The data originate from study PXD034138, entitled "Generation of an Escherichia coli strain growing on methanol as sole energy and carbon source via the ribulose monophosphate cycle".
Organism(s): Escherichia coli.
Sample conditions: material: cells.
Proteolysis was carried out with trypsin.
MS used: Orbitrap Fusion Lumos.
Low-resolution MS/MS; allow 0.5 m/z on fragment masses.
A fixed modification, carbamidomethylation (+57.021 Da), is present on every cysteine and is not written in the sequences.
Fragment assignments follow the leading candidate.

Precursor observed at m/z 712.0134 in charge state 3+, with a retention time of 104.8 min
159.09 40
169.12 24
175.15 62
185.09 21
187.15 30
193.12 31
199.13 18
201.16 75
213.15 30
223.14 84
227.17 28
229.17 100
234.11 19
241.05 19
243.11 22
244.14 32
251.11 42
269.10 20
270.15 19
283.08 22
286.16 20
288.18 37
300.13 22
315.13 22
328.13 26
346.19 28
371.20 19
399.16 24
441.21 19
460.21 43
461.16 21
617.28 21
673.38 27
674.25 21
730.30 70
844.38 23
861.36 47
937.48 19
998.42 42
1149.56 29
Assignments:
mz,ion
175.15,y1 +R
223.14,y4^2+ +AAK
673.38,y6 +PM
937.48,y8 +TY
1149.56,y10 +PD
229.17,b2 +VE
328.13,b3 +V
399.16,b4 +A
286.16,y2-17
201.16,a2
300.13,a3
371.20,a4 or b7^2+
159.09,W immonium
Possible identities:
* VEVAGWVEDPDTYPMAAKR 99%
Mods: none; Share of listed intensity explained: 42%; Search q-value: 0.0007; Protein match: Asparagine--tRNA ligase (asnS, P58694); Protein positions: 97-115; Organism: Escherichia coli; Precursor neutral mass: 2133.018 Da